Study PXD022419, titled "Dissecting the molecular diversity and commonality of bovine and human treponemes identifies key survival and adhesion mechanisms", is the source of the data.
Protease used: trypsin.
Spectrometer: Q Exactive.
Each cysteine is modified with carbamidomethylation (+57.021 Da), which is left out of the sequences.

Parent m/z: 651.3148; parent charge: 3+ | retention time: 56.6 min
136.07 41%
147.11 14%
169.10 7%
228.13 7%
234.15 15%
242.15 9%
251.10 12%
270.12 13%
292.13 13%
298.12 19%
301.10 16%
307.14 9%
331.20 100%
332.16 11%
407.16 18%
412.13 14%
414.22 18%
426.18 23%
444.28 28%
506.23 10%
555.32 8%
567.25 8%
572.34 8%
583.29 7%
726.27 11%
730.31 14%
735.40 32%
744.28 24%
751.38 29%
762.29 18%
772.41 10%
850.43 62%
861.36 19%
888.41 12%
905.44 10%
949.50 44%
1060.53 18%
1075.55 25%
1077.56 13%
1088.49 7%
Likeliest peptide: EWQCGTIQVDYQLPSK - firm, 99%
Chemical formula: C86H130N22O28S | Precursor error: +4.1 ppm | Cleavages seen: 10 of 15
Explained peaks:
* 147.11 = y1
* 228.13 = int QV
* 234.15 = y2
* 242.15 = int IQ
* 292.13 = int YQ
* 298.12 = b2-H2O
* 331.20 = y3
* 407.16 = int DYQ
* 426.18 = b3-H2O
* 444.28 = y4
* 506.23 = int QVDY
* 555.32 = y5-NH3
* 572.34 = y5
* 735.40 = y6
* 744.28 = b6-H2O
* 762.29 = b6
* 850.43 = y7
* 949.50 = y8
* 1060.53 = y9-NH3
* 1077.56 = y9
Apparently also in the isolation window: THEQAYMLNIPAYICK (3+), giving y2 307.14, b5 567.25, y4 583.29, b6 730.31, y6 751.38, b7 861.36, b9 1088.49